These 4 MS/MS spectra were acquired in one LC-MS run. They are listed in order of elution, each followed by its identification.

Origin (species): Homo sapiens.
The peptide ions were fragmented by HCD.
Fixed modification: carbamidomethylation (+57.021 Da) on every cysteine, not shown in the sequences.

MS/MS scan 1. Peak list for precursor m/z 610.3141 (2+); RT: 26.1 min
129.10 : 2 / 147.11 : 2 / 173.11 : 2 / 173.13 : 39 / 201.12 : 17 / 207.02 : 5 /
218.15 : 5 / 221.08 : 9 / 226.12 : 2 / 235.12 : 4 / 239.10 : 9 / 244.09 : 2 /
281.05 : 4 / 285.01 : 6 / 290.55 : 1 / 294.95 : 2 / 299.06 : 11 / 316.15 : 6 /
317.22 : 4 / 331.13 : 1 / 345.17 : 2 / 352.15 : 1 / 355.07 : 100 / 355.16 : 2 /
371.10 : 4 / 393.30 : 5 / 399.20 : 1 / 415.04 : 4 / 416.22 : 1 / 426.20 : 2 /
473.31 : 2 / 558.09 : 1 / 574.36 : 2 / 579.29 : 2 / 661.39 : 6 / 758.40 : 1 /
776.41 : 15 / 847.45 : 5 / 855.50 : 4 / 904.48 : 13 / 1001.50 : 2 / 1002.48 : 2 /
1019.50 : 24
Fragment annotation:
147.11	y_1
218.15	y_2
317.22	y_3
473.31	y_5
574.36	y_6
661.39	y_7
776.41	y_8
847.45	y_9
904.48	y_10
1019.50	y_11
201.12	b_2
316.15	b_3
1002.48	b_11
129.10	y_1-H2O
1001.50	y_11-H2O
355.16	b_4-H2O
426.20	b_5-H2O
173.13	a_2
244.09	int. DGA
331.13	int. GADS
Suggested sequence: SLDGADSTGVVAK
Reliability: 99%
Next best: -

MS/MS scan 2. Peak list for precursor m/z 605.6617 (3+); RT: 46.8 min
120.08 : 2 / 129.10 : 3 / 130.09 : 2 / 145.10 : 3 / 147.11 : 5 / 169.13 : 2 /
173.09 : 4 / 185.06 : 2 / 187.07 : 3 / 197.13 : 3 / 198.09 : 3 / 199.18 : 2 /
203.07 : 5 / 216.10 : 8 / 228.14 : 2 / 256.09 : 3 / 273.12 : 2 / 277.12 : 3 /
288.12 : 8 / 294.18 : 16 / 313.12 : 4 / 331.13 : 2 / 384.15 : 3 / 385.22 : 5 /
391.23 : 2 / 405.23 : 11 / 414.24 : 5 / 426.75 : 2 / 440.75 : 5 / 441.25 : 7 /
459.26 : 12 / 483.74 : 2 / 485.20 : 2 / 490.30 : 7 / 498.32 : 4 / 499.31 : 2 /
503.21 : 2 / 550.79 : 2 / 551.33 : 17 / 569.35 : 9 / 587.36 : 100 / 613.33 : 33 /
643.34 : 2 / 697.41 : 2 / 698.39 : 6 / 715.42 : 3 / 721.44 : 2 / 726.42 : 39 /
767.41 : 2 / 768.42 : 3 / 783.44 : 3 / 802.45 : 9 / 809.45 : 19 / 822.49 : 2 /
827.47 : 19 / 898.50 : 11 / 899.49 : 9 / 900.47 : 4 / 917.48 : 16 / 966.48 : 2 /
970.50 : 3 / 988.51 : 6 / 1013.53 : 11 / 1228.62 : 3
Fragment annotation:
147.11	y_1
294.18	y_2
197.13	y_3(2+)
490.30	y_4
587.36	y_5
715.42	y_6
802.45	y_7
917.48	y_8
988.51	y_9
385.22	b_3
613.33	b_5
726.42	b_6
827.47	b_7
414.24	b_7(2+)
898.50	b_8
1013.53	b_9
550.79	b_10(2+)
1228.62	b_11
129.10	y_1-H2O
130.09	y_1-NH3
698.39	y_6-NH3
970.50	y_9-H2O
809.45	b_7-H2O
405.23	b_7-H2O(2+)
440.75	b_8-H2O(2+)
145.10	int. TA-CO
173.09	int. TA
185.06	int. DS-H2O
187.07	int. AD
198.09	int. SQ-H2O
203.07	int. DS
216.10	int. SQ
288.12	int. TAD
313.12	int. DSQ-H2O
331.13	int. DSQ
441.25	int. PPVF
120.08	immonium F
Suggested sequence: RLDLDLTADSQPPVFK
Reliability: 99%
Next best: -

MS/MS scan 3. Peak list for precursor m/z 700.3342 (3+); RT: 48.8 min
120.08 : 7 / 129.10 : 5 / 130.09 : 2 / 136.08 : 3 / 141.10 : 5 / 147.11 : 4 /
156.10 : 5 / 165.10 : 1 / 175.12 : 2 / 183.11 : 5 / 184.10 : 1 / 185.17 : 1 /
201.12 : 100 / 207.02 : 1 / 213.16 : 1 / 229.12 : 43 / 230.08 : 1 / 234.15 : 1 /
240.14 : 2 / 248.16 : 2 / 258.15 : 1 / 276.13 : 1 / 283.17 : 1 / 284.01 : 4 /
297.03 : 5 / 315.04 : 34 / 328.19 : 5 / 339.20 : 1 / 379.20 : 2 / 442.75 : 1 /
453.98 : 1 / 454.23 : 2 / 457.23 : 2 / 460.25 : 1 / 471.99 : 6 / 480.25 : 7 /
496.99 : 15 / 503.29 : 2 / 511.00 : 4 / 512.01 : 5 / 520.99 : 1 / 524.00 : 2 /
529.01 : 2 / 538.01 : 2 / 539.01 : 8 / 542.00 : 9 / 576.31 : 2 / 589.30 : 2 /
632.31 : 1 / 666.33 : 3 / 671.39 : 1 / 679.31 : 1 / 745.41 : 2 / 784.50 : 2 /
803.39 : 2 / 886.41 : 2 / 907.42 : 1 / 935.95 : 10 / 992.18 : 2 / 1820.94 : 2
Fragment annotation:
147.11	y_1
248.16	y_2
379.20	y_3
480.25	y_4
666.33	y_5
803.39	y_6
129.10	y_1-H2O
130.09	y_1-NH3
Suggested sequence: (ac)-EGQQERLERQHWTMTK
Reliability: 90%
Next best: -

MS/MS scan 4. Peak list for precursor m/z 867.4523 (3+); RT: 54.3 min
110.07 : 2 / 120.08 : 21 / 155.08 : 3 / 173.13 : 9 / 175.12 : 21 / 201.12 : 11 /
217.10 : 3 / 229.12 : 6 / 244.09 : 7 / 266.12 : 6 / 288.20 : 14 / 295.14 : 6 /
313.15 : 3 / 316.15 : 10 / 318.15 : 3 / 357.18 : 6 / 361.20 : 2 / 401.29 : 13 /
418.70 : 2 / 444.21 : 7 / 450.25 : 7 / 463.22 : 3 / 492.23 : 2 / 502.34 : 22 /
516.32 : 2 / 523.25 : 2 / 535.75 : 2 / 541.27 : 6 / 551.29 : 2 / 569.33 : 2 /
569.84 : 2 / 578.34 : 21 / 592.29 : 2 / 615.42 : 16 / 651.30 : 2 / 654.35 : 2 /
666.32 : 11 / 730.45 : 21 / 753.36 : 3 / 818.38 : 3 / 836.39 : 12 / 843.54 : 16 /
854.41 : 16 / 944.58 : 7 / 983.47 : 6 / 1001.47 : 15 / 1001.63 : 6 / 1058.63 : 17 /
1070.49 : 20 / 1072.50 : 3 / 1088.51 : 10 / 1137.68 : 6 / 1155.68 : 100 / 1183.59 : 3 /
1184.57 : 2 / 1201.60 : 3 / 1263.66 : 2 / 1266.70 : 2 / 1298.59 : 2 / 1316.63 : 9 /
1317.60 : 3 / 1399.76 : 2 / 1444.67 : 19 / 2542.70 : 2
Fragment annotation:
175.12	y_1
288.20	y_2
401.29	y_3
502.34	y_4
615.42	y_5
730.45	y_6
843.54	y_7
944.58	y_8
1058.63	y_10
1155.68	y_11
578.34	y_11(2+)
266.12	b_2
450.25	b_4
551.29	b_5
666.32	b_6
753.36	b_7
854.41	b_8
1001.47	b_9
1088.51	b_10
1201.60	b_11
1316.63	b_12
1444.67	b_13
1137.68	y_11-H2O
569.33	y_11-H2O(2+)
1266.70	y_12-NH3
361.20	b_3-H2O
836.39	b_8-H2O
418.70	b_8-H2O(2+)
983.47	b_9-H2O
492.23	b_9-H2O(2+)
1070.49	b_10-H2O
535.75	b_10-H2O(2+)
1183.59	b_11-H2O
1184.57	b_11-NH3
592.29	b_11-H2O(2+)
1298.59	b_12-H2O
155.08	int. PG
173.13	int. SL-CO
201.12	int. SL
229.12	int. LD
244.09	int. DQ
313.15	int. PGGT
316.15	int. SLD
357.18	int. LDQ
444.21	int. SLDQ
463.22	int. FSLD
541.27	int. PGGTLD
110.07	immonium H
120.08	immonium F
Suggested sequence: HQLATDSTFSLDQPGGTLDLTLIR as its M+1 isotope
Reliability: 90%
Next best: -